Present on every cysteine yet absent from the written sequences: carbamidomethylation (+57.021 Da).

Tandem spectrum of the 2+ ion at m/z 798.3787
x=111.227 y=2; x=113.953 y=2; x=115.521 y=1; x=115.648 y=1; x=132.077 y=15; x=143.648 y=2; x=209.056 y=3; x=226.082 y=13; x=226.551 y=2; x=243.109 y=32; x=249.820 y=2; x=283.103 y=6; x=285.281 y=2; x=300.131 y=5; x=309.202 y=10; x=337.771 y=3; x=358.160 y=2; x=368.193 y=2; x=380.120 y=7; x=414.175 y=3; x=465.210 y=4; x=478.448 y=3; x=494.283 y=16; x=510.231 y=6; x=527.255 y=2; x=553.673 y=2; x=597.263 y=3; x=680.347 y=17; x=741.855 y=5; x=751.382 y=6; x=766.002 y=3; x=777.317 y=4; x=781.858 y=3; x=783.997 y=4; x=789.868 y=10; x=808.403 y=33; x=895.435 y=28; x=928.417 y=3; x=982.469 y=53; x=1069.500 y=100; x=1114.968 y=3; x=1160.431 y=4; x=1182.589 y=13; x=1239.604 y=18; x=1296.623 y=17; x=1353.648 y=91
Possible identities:
  NQGGGLSSSGAGEGQGPK[Label:13C(6)15N(2)] (99%)
Modifications: a heavy SILAC label on K18 | Calculated mass: 1594.7427 Da | Matched intensity: 85% | Bonds covered: 12 of 17 | Observed mass: 1594.743 Da
Assignments:
x=111.227 y=2 <?>; x=113.953 y=2 <?>; x=115.521 y=1 <?>; x=115.648 y=1 <?>; x=132.077 y=15 <?>; x=143.648 y=2 <?>; x=209.056 y=3 <?>; x=226.082 y=13 <b2-NH3>; x=226.551 y=2 <?>; x=243.109 y=32 <b2>; x=249.820 y=2 <?>; x=283.103 y=6 <b3-NH3>; x=285.281 y=2 <?>; x=300.131 y=5 <b3>; x=309.202 y=10 <y3>; x=337.771 y=3 <?>; x=358.160 y=2 <?>; x=368.193 y=2 <?>; x=380.120 y=7 <?>; x=414.175 y=3 <b5>; x=465.210 y=4 <?>; x=478.448 y=3 <?>; x=494.283 y=16 <y5>; x=510.231 y=6 <b6-NH3>; x=527.255 y=2 <b6>; x=553.673 y=2 <?>; x=597.263 y=3 <b7-NH3>; x=680.347 y=17 <y7>; x=741.855 y=5 <?>; x=751.382 y=6 <y8>; x=766.002 y=3 <?>; x=777.317 y=4 <?>; x=781.858 y=3 <?>; x=783.997 y=4 <?>; x=789.868 y=10 <parent-NH3 2+>; x=808.403 y=33 <y9>; x=895.435 y=28 <y10>; x=928.417 y=3 <?>; x=982.469 y=53 <y11>; x=1069.500 y=100 <y12>; x=1114.968 y=3 <?>; x=1160.431 y=4 <?>; x=1182.589 y=13 <y13>; x=1239.604 y=18 <y14>; x=1296.623 y=17 <y15>; x=1353.648 y=91 <y16>

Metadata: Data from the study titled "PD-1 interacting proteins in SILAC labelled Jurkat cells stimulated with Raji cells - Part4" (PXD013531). Sample species: Homo sapiens. Experimental condition: strain: Jurkat T cells with heavy-labelled Raji B cells; material: PD-1-OST affinity-purified complexes from cell lysate; extract: Strep-Tactin affinity purification. Proteins were digested with trypsin. The data come from Orbitrap Fusion Lumos. Multiply charged fragments may be listed at their singly charged m/z, since the data were charge-deconvoluted.